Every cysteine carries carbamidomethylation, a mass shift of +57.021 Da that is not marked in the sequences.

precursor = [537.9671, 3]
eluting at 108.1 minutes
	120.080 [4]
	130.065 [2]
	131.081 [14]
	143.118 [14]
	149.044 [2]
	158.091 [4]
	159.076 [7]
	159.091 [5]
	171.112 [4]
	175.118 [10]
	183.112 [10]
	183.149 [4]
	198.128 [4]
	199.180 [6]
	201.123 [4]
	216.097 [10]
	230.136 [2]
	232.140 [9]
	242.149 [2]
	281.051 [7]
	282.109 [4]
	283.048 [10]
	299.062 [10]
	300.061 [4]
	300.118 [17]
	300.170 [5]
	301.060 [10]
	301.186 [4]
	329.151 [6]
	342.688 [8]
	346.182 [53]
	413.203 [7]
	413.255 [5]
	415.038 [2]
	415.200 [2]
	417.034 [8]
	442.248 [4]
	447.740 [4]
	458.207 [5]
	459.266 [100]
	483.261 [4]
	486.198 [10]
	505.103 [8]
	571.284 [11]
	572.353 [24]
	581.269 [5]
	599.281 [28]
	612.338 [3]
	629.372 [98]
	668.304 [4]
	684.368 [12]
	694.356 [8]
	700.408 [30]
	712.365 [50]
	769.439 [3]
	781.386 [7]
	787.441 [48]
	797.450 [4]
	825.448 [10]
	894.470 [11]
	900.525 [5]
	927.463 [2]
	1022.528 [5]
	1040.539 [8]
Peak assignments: 175.118 [y1 +R], 232.140 [y2 +G], 346.182 [y3 +N], 459.266 [y4 +I], 230.136 [y4(2+)], 572.353 [y5 +L], 629.372 [y6 +G], 700.408 [y7 +A], 787.441 [y8 +S], 900.525 [y9 +L], 413.203 [b4], 599.281 [b5 +W], 712.365 [b6 +L], 825.448 [b7 +L], 1040.539 [b10 +SAG], 158.091 [y1-NH3], 581.269 [b5-H2O], 694.356 [b6-H2O], 894.470 [b8-H2O], 1022.528 [b10-H2O], 183.149 [a2], 571.284 [a5], 684.368 [a6], 797.450 [a7], 131.081 [int. SA-CO], 143.118 [int. GL-CO], 159.076 [int. SA], 171.112 [int. GL], 183.112 [int. LS-H2O], 201.123 [int. LS], 216.097 [int. SAG], 242.149 [int. AGL], 282.109 [int. PSD-H2O], 300.118 [int. PSD], 300.170 [int. WL], 413.255 [int. WLL], 415.200 [int. DWL], 486.198 [int. PSDW], 159.091 [imm(W)]
Likeliest peptide: LPSDWLLSAGLINGR
ID confidence: firm, 98%
Calculated monoisotopic mass: 1610.8780 Da; Precursor mass error: +0.9 ppm; Intensity explained: 84%; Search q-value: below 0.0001; Species: Escherichia coli; Measured neutral mass: 1610.879 Da

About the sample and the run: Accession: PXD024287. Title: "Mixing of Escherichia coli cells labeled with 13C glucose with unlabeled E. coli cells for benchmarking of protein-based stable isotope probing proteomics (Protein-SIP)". This sample is of Escherichia coli origin. The sample: strain: K-12; material: cell pellet; medium: M9 minimal medium with glucose. Digestion was done with trypsin. Acquired on Q Exactive Plus with HCD.